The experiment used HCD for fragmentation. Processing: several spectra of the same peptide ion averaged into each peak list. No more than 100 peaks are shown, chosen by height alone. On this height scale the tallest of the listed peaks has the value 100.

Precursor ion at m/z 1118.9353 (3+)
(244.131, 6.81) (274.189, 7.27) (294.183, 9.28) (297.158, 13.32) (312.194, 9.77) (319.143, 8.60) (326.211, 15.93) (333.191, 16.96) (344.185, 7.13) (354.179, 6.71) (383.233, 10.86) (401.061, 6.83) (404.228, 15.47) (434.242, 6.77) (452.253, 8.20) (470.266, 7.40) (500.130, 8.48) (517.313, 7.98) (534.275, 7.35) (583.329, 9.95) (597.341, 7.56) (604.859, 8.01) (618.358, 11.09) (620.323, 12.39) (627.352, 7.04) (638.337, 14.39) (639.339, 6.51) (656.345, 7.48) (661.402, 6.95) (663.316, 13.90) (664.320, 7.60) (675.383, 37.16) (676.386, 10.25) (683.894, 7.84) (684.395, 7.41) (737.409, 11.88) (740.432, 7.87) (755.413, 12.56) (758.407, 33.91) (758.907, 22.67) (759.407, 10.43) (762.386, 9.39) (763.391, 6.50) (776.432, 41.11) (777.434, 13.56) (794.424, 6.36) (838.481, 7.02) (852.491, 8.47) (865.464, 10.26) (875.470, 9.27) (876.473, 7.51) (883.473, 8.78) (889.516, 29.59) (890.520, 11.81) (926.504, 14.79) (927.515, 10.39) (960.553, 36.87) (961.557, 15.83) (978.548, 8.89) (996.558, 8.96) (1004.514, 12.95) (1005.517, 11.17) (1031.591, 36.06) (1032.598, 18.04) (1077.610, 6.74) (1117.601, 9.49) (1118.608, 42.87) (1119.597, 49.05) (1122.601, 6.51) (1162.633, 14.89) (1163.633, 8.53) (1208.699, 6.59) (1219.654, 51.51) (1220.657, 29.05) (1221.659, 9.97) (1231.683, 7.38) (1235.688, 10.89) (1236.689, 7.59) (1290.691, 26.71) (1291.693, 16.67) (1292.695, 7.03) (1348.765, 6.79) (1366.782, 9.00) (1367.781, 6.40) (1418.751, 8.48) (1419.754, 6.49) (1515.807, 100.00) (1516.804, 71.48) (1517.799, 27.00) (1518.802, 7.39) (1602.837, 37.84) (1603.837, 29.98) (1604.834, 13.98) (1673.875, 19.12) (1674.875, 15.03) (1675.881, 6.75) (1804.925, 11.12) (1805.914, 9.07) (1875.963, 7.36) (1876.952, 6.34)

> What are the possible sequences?
SAPLTWVGALGSILLAMASPQAGMAALTGTLAGTR
Estimated confidence: secure, 99%

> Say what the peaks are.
{"294.183": "PLT-H2O internal", "297.158": "PQA internal", "312.194": "PLT internal", "333.191": "y3", "354.179": "PQAG internal", "383.233": "APLT internal", "404.228": "y4", "452.253": "b5-H2O", "470.266": "b5", "517.313": "y5", "597.341": "PLTWV internal", "618.358": "y6", "638.337": "b6-H2O", "639.339": "b6-H2O isotope", "656.345": "b6", "675.383": "y7", "676.386": "y7 isotope", "737.409": "b7-H2O", "755.413": "b7", "758.407": "y16++", "758.907": "y16++ isotope", "759.407": "y16++ 2nd isotope", "776.432": "y8", "777.434": "y8 isotope", "794.424": "b8-H2O", "865.464": "b9-H2O", "883.473": "b9", "889.516": "y9", "890.520": "y9 isotope", "960.553": "y10", "961.557": "y10 isotope", "978.548": "b10-H2O", "996.558": "b10", "1031.591": "y11", "1032.598": "y11 isotope", "1122.601": "b12-H2O", "1162.633": "y12", "1163.633": "y12 isotope", "1219.654": "y13", "1220.657": "y13 isotope", "1221.659": "y13 2nd isotope", "1235.688": "b13-H2O", "1236.689": "b13-H2O isotope", "1290.691": "y14", "1291.693": "y14 isotope", "1292.695": "y14 2nd isotope", "1348.765": "b14-H2O", "1366.782": "b14", "1367.781": "b14 isotope", "1418.751": "y15", "1419.754": "y15 isotope", "1515.807": "y16", "1516.804": "y16 isotope", "1517.799": "y16 2nd isotope", "1518.802": "y16 3rd isotope", "1602.837": "y17", "1603.837": "y17 isotope", "1604.834": "y17 2nd isotope", "1673.875": "y18", "1674.875": "y18 isotope", "1675.881": "y18 2nd isotope", "1804.925": "y19", "1805.914": "y19 isotope", "1875.963": "y20", "1876.952": "y20 isotope"}